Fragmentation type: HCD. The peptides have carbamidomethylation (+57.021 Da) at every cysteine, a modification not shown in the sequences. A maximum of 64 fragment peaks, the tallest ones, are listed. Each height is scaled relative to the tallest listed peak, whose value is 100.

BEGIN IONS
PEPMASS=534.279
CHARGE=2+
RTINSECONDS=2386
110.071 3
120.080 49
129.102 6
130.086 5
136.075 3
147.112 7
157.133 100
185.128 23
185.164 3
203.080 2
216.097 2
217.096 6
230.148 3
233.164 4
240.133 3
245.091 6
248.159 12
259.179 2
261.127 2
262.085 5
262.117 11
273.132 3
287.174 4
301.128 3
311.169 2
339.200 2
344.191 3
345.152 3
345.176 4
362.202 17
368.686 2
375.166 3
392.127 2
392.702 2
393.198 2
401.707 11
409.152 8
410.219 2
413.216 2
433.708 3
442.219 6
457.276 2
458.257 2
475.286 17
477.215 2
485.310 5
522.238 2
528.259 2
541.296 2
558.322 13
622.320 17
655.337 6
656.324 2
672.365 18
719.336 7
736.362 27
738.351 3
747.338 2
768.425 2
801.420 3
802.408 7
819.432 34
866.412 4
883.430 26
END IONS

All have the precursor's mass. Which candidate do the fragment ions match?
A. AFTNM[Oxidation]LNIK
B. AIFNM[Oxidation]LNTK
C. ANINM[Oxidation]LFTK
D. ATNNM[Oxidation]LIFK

Best fit: B
Counting the matched b and y ions gives 1 for A, 10 for B, 4 for C and 1 for D.

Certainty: 99%
Interpreted peaks: immonium F at 120.080; y1-H2O at 129.102; y1-NH3 at 130.086; y1 at 147.112; a2 at 157.133; b2 at 185.128; internal NT at 216.097; y2-H2O at 230.148; y2 at 248.159; internal M[Oxidation]L at 261.127; internal NM[Oxidation] at 262.085; internal FN at 262.117; y3-H2O at 344.191; y3-NH3 at 345.176; y3 at 362.202; y6++ at 368.686; internal NM[Oxidation]L at 375.166; internal FNM[Oxidation] at 409.152; y7-CH4SO++ at 410.219; y7-NH3++ at 433.708; y7++ at 442.219; y4-H2O at 457.276; y4-NH3 at 458.257; y4 at 475.286; internal IFNM[Oxidation] at 522.238; y5-CH4SO at 558.322; y5 at 622.320; y6-CH4SO at 672.365; y6-NH3 at 719.336; y6 at 736.362; y7-CH4SO at 819.432; y7-NH3 at 866.412; y7 at 883.430